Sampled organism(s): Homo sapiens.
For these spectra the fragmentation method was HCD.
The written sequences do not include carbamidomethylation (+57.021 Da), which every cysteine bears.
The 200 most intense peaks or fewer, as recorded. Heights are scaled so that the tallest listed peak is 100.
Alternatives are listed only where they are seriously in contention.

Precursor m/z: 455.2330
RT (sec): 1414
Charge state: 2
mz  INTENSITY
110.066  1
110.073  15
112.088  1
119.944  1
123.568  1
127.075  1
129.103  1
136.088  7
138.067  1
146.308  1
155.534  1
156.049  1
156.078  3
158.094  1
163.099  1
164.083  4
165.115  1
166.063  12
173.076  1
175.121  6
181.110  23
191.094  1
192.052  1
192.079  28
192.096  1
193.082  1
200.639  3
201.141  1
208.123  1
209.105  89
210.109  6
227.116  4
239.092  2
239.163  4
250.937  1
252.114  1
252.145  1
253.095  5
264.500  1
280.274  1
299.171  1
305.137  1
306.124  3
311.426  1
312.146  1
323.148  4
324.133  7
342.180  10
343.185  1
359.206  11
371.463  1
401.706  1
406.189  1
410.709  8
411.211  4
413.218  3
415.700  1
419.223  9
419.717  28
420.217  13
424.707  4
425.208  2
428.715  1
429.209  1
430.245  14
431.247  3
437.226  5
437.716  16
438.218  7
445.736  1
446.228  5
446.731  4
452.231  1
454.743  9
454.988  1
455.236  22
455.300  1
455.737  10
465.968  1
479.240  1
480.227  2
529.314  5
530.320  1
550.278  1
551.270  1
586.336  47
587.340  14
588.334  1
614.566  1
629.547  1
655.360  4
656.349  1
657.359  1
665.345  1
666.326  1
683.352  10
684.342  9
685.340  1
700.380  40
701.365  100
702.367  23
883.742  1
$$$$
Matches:
* AHN[Deamidated]GVAPSR	99%
Chemical formula: C37H60N14O13; Share of listed intensity explained: 71%; Cleavages seen: 7 of 8; Protein: Serine/threonine-protein kinase VRK1 (VRK1, Q99986); Precursor neutral mass: 908.451 Da; Stretches of unproven order: P7-S8
Matched peaks: 110.073 -> immonium H, 112.088 -> immonium R-NH3, 158.094 -> y1-NH3, 175.121 -> y1, 181.110 -> a2, 191.094 -> b2-H2O, 209.105 -> b2, 210.109 -> b2 isotope, 253.095 -> int HN[Deamidated], 306.124 -> b3-H2O, 324.133 -> b3, 342.180 -> y3-NH3, 343.185 -> y3-NH3 isotope, 359.206 -> y3, 410.709 -> y8-H2O^2+, 411.211 -> y8-H2O^2+ isotope, 413.218 -> y4-NH3, 419.717 -> y8^2+, 420.217 -> y8^2+ isotope, 430.245 -> y4, 431.247 -> y4 isotope, 446.228 -> parent-H2O^2+, 446.731 -> parent-H2O^2+ isotope, 452.231 -> a5, 455.236 -> parent^2+, 455.737 -> parent^2+ isotope, 480.227 -> b5, 529.314 -> y5, 530.320 -> y5 isotope, 586.336 -> y6, 587.340 -> y6 isotope, 683.352 -> y7-H2O, 684.342 -> y7-NH3, 685.340 -> y7-NH3 isotope, 701.365 -> y7, 702.367 -> y7 isotope